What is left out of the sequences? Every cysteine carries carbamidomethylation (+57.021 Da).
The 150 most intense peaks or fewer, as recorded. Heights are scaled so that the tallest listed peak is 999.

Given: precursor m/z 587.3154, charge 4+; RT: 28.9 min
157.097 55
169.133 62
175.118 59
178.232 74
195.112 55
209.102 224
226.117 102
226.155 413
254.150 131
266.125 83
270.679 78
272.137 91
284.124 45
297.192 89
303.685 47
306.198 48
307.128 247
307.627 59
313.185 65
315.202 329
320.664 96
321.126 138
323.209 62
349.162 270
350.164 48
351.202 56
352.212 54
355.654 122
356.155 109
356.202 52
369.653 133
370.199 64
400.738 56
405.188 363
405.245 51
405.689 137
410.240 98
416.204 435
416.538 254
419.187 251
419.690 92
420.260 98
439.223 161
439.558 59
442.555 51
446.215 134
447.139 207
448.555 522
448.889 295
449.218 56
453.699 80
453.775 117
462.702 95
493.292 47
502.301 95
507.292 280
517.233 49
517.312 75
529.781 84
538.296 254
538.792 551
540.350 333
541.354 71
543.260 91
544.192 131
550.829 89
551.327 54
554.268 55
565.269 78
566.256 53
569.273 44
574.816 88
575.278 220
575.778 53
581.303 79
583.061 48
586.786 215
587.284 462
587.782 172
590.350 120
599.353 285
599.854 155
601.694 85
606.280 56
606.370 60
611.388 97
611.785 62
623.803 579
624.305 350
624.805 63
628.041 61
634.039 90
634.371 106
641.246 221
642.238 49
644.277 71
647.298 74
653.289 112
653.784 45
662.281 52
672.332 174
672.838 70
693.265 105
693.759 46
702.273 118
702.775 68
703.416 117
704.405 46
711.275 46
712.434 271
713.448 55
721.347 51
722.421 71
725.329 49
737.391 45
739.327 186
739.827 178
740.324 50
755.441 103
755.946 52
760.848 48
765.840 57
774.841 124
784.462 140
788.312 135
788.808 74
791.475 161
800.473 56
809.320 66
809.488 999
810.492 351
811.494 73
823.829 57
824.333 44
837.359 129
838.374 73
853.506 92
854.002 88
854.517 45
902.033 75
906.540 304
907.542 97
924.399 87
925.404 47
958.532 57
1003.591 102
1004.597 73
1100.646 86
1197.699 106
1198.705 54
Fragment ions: 315.202 -> y3 +PAK, 540.350 -> y5 +PK, 270.679 -> y5++, 611.388 -> y6 +A, 306.198 -> y6++, 712.434 -> y7 +T, 809.488 -> y8 +P, 405.245 -> y8++, 906.540 -> y9 +P, 453.775 -> y9++, 1003.591 -> y10 +P, 502.301 -> y10++, 1100.646 -> y11 +P, 550.829 -> y11++, 1197.699 -> y12 +P, 599.353 -> y12++, 755.441 -> y15++ +SPK, 853.506 -> y17++ +PV, 902.033 -> y18++ +P, 601.694 -> y18+++, 634.039 -> y19+++ +P, 209.102 -> b2 +AH, 266.125 -> b3 +G, 447.139 -> b4 +T(+79.97), 544.192 -> b5 +P, 641.246 -> b6 +P, 321.126 -> b6++, 369.653 -> b7++ +P, 837.359 -> b8 +V, 419.187 -> b8++, 924.399 -> b9 +S, 462.702 -> b9++, 575.278 -> b11++ +PK, 623.803 -> b12++ +P, 416.204 -> b12+++, 672.332 -> b13++ +P, 448.555 -> b13+++, 297.192 -> y3-H2O, 791.475 -> y8-H2O, 493.292 -> y10-H2O++, 590.350 -> y12-H2O++, 703.416 -> y14-NH3++, 349.162 -> b4-H3PO4, 446.215 -> b5-H3PO4, 272.137 -> b6-H3PO4++, 320.664 -> b7-H3PO4++, 370.199 -> b8-H3PO4++, 453.699 -> b9-H2O++, 574.816 -> b12-H3PO4++, 583.061 -> prec-NH3++++, 195.112 -> int. PP, 226.155 -> int. PK, 313.185 -> int. SPK, 323.209 -> int. PKP, 410.240 -> int. SPKP, 420.260 -> int. PKPP, 517.312 -> int. PKPPP, 350.164 -> b4-H3PO4 13C, 416.538 -> b12+++ 13C, 419.690 -> b8++ 13C, 448.889 -> b13+++ 13C, 541.354 -> y5 13C, 551.327 -> y11++ 13C, 575.778 -> b11++ 13C, 599.854 -> y12++ 13C, 624.305 -> b12++ 13C, 624.805 -> b12++ 13C2, 634.371 -> y19+++ 13C, 672.838 -> b13++ 13C, 755.946 -> y15++ 13C, 810.492 -> y8 13C, 811.494 -> y8 13C2, 854.002 -> y17++ 13C, 907.542 -> y9 13C, 925.404 -> b9 13C, 1004.597 -> y10 13C, 1198.705 -> y12 13C
Proposed peptide: AHGT(+79.97)PPPVSPKPPPPPTAPKPAK
Est. probability: 99%
Molecular formula: C106H169N28O30P
Calculated mass: 2345.2297 Da
Precursor error: +1.2 ppm
Backbone bonds with an ion: 17 of 22
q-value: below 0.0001
Measured neutral mass: 2345.232 Da

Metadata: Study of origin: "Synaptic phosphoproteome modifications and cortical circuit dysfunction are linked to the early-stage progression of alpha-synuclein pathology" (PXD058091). organism=Mus musculus. Recorded for this sample: strain: C57; material: sensorimotor cortex homogenate; treatment: alpha-synuclein preformed fibrils; time: 3 months post-injection; extract: phosphopeptide enrichment (PolyMAC). The enzyme used for digestion was trypsin. Instrument = Orbitrap Fusion Lumos; fragmentation = HCD.